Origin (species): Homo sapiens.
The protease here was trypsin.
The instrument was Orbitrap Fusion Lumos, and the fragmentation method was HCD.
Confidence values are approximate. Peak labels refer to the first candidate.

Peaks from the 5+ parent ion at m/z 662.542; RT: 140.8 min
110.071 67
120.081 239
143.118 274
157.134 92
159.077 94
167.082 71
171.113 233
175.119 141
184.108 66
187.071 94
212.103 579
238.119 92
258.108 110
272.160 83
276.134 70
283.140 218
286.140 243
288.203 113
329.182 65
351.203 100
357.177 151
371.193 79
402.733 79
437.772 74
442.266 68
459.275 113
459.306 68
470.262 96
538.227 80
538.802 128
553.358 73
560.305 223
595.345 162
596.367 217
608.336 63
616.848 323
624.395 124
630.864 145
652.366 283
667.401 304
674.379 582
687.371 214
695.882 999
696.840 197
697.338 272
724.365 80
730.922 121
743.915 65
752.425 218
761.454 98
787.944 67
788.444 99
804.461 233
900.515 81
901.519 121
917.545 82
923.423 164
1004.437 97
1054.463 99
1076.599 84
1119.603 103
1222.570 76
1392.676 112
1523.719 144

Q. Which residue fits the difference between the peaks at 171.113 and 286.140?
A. The difference is 115.027, which corresponds to aspartate (D), residue mass 115.027.

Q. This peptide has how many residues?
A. It has 31 residues.

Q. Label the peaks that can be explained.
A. 175.12 (y1 +R) | 288.20 (y2 +L) | 459.31 (y3 +K[Carbamyl]) | 596.37 (y4 +H) | 667.40 (y5 +A) | 804.46 (y6 +H) | 402.73 (y6^2+) | 917.55 (y7 +L) | 459.28 (y7^2+) | 1119.60 (y9 +SD) | 560.31 (y9^2+) | 616.85 (y10^2+ +L) | 652.37 (y11^2+ +A) | 695.88 (y12^2+ +S) | 752.43 (y13^2+ +L) | 787.94 (y14^2+ +A) | 171.11 (b2 +VA) | 286.14 (b3 +D) | 357.18 (b4 +A) | 470.26 (b5 +L) | 1392.68 (b14) | 696.84 (b14^2+) | 1523.72 (b15 +M) | 900.52 (y7-NH3) | 608.34 (y10-NH3^2+) | 687.37 (y12-NH3^2+) | 743.92 (y13-NH3^2+) | 143.12 (a2) | 329.18 (a4) | 442.27 (a5) | 159.08 (int. SA) | 184.11 (int. PN-CO) | 187.07 (int. AD) | 212.10 (int. PN) | 258.11 (int. ADA) | 272.16 (int. ALS) | 283.14 (int. PNA) | 371.19 (int. ADAL) | 110.07 (H immonium) | 697.34 (b14^2+ 13C) | 788.44 (y14^2+ 13C)

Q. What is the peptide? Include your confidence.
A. VADALTNAVAHVDDMPNALSALSDLHAHK[Carbamyl]LR
Estimated confidence: fairly high
Other candidates: n/a

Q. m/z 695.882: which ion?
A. Identity of m/z 695.882: y12^2+ - the last 12 residues (SALSDLHAHKLR), charge 2+.

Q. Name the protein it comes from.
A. Hemoglobin subunit alpha (HBA1, P69905), residues 63 to 93.